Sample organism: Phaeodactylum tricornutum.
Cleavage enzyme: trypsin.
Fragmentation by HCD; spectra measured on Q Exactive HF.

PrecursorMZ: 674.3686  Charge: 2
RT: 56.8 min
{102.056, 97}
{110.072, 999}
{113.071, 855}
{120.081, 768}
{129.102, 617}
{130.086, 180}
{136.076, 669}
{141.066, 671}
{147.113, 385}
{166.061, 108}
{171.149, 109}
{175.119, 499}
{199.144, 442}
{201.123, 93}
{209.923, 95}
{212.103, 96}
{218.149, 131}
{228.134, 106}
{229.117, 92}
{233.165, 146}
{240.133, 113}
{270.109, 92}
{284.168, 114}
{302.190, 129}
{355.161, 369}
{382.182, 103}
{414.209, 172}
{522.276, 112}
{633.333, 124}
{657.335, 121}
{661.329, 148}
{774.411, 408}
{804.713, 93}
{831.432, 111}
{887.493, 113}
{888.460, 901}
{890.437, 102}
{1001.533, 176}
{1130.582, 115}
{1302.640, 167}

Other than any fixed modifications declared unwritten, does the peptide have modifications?
Nope.

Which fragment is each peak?
y1 147.113
y2 218.149
b5 661.329
b6 774.411
b7 887.493
b8 1001.533
b9 1130.582
y1-H2O 129.102
y1-NH3 130.086
y2-NH3 201.123
a5 633.333
imm. E 102.056
imm. F 120.081

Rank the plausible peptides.
RDEFLLLNEAK
Confidence in the match: 99%

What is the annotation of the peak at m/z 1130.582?
m/z 1130.582 represents b9, namely the first 9 residues (RDEFLLLNE), charge 1+.